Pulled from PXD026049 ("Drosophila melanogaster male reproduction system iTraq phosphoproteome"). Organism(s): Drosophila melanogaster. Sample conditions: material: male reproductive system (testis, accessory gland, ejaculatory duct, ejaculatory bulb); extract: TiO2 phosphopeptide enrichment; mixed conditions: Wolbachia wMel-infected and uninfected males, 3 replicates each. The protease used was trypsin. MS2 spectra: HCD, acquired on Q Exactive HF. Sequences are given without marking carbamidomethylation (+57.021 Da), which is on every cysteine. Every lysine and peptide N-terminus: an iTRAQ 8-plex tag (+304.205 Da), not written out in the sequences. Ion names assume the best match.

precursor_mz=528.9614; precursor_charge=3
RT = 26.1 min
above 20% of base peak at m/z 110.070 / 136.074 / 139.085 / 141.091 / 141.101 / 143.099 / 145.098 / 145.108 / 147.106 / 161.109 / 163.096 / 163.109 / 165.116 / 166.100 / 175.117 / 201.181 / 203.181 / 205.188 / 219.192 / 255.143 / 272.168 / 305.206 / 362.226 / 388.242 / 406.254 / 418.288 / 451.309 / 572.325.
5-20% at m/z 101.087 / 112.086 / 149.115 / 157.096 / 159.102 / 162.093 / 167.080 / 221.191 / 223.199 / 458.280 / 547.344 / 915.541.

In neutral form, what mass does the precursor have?
Using (m/z − 1.00728) × 3, the mass is 1583.862 Da.

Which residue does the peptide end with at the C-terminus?
Arginine (R).

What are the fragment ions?
175.12: y1 +R | 272.17: y2 +P | 458.28: y5++ +PNK | 406.25: b1 +T | 255.14: y2-NH3 | 572.33: b3-H3PO4 | 112.09: immonium R-NH3

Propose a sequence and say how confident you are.
TPS(+79.97)PNKPR
Match probability: 85%
Other contenders: T(+79.97)PSPNKPR, probability 10%
The peaks do not settle the modification site.

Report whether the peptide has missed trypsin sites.
No missed cleavages.

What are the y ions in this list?
y1, y2 and y5.

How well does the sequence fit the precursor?
Calculated m/z 528.9621 implies an error of -1.4 ppm.

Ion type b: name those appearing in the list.
b1.